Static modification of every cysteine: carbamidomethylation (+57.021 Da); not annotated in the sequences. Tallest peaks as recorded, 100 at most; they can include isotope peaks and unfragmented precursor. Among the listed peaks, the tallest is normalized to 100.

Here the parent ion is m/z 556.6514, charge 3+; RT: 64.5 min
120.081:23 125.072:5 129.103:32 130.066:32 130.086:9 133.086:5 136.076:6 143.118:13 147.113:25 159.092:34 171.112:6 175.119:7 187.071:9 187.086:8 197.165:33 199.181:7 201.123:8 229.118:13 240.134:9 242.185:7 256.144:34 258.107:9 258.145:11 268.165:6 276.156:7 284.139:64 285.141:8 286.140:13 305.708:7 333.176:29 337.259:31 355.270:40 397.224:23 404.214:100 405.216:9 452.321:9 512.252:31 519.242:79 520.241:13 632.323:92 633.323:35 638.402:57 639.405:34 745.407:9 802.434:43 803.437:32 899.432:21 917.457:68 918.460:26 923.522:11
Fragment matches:
* 147.113 = y1
* 276.156 = y2
* 333.176 = y3
* 404.214 = y4
* 519.242 = y5
* 632.323 = y6
* 745.407 = y7
* 802.434 = y8
* 917.457 = y9
* 242.185 = b2
* 355.270 = b3
* 452.321 = b4
* 638.402 = b5
* 923.522 = b8
* 129.103 = y1-H2O
* 130.086 = y1-NH3
* 258.145 = y2-H2O
* 130.066 = y2-NH3++
* 899.432 = y9-H2O
* 337.259 = b3-H2O
* 143.118 = int(GL-CO)
* 171.112 = int(GL)
* 187.071 = int(DA)
* 201.123 = int(LD-CO)
* 229.118 = int(LD)
* 256.144 = int(PW-CO)
* 258.107 = int(AGE)
* 284.139 = int(PW)
* 286.140 = int(LDG)
* 397.224 = int(LPW)
* 512.252 = int(PWLD)
* 159.092 = immonium W
* 285.141 = int(PW) M+1
* 405.216 = y4 M+1
* 520.241 = y5 M+1
* 633.323 = y6 M+1
* 639.405 = b5 M+1
* 803.437 = y8 M+1
* 918.460 = y9 M+1
Leading candidate: KLLPWLDGLLDAGEK
Chance of being right: 99%
Elemental formula: C78H126N18O22
Calculated monoisotopic mass: 1666.9294 Da
Share of listed intensity explained: 91%
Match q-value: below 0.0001
Neutral mass: 1666.932 Da

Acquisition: Peptides were generated by digestion with trypsin. Acquisition details: instrument Q Exactive HF, fragmentation HCD.